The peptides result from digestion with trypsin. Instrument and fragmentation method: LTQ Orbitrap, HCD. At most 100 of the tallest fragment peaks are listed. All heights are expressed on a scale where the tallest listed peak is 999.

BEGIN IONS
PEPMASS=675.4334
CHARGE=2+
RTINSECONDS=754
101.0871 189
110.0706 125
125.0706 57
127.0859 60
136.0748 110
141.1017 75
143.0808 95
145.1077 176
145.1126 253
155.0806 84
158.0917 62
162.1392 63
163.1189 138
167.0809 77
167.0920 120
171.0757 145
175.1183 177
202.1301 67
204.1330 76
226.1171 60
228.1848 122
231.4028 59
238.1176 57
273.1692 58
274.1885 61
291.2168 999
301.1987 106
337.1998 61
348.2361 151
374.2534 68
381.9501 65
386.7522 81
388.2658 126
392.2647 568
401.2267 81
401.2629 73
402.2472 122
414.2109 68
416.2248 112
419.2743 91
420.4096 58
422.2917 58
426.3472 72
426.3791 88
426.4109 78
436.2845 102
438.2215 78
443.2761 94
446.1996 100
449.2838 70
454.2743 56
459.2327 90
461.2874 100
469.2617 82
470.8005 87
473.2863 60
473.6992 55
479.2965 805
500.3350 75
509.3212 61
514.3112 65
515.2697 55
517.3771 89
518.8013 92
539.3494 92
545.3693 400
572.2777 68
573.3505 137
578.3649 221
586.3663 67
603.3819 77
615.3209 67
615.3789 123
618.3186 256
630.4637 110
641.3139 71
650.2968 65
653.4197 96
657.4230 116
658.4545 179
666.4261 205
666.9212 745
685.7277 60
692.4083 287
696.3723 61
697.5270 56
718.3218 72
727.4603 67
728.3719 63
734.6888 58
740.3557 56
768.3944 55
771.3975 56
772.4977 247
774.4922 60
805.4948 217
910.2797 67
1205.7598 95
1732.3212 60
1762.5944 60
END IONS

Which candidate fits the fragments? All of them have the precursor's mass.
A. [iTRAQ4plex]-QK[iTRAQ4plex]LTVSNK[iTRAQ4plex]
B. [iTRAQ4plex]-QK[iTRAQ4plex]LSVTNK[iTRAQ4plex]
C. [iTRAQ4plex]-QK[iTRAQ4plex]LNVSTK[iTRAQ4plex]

Option C: [iTRAQ4plex]-QK[iTRAQ4plex]LNVSTK[iTRAQ4plex].

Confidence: 90%
Ions assigned:
b1+: 273.1692
y1-NH3+: 274.1885
y1+: 291.2168
y2-H2O+: 374.2534
b4++: 386.7522
y2+: 392.2647
b5++: 436.2845
y3-H2O+: 461.2874
b6-H2O++: 470.8005
y3+: 479.2965
K[iTRAQ4plex]LN internal: 500.3350
a2+: 517.3771
y7++: 539.3494
b2+: 545.3693
y4+: 578.3649
a3+: 630.4637
b3+: 658.4545
precursor-H2O++: 666.4261
precursor-NH3++: 666.9212
y5+: 692.4083
b4+: 772.4977
y6+: 805.4948